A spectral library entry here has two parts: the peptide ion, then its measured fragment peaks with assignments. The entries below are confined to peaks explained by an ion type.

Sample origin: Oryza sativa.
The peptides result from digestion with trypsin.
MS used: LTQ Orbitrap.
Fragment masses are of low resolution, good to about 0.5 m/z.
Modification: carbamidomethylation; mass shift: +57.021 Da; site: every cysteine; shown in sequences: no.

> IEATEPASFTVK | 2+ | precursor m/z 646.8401
214.99	5	a2
243.05	11	b2
313.98	4	b3
387.20	2	a4
397.12	3	b4-H2O
414.94	4	b4
525.97	21	y10²⁺ or b5-H2O
544.22	25	b5
634.29	3	y6-H2O
637.92	28	precursor-H2O²⁺
749.30	100	y7
878.36	23	y8
979.40	20	y9
1050.33	55	y10
1128.44	4	b11-H2O
1146.33	6	b11
Certainty: very high, 99%

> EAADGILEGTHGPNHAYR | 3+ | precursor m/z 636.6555
426.07	7	b5-H2O
427.10	1	b5-H2O+i
476.30	2	y8²⁺
508.13	26	y14³⁺
538.96	16	b11-H2O²⁺
555.24	23	y10²⁺
620.02	27	y11²⁺
624.78	61	b13²⁺
676.51	100	y12²⁺
733.09	9	y13²⁺
761.38	20	y14²⁺
819.03	16	y15²⁺
854.57	17	y16²⁺
Certainty: very high, 99%